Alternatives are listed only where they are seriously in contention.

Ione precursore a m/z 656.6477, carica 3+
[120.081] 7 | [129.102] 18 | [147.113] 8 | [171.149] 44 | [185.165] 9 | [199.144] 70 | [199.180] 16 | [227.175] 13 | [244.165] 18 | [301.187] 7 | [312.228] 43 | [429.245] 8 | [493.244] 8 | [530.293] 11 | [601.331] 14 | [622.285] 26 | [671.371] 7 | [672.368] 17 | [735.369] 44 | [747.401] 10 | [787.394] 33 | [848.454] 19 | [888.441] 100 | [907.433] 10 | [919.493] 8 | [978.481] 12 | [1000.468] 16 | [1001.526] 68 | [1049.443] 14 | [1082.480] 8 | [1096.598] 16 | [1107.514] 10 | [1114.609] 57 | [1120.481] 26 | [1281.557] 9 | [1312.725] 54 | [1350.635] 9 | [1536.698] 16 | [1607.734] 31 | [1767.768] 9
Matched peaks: 147.113 = y1 +K; 493.244 = y4 +M[+15.9949]QA; 622.285 = y5 +E; 735.369 = y6 +L; 848.454 = y7 +L; 919.493 = y8 +A; 1049.443 = b9; 1120.481 = b10 +A; 129.102 = y1-H2O; 429.245 = y4-CH4SO; 671.371 = y6-CH4SO
Top hit: LKEM[+15.9949]EDESAALLEM[+15.9949]QAK 0.90
Share of listed intensity explained: 20%
Cleavages seen: 6 of 16
From protein: Polyadenylate-binding protein 2-like (LOC104212623, A0A1U7VD59)
Protein positions: 25-41

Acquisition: Sample: Nicotiana benthamiana. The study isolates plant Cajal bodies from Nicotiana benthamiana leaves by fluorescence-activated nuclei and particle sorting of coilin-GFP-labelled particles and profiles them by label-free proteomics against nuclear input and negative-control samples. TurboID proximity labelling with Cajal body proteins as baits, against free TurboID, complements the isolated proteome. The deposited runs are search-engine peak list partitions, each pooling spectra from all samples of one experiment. Enzyme: trypsin. Charge deconvolution was applied to those fragments whose charge was readable.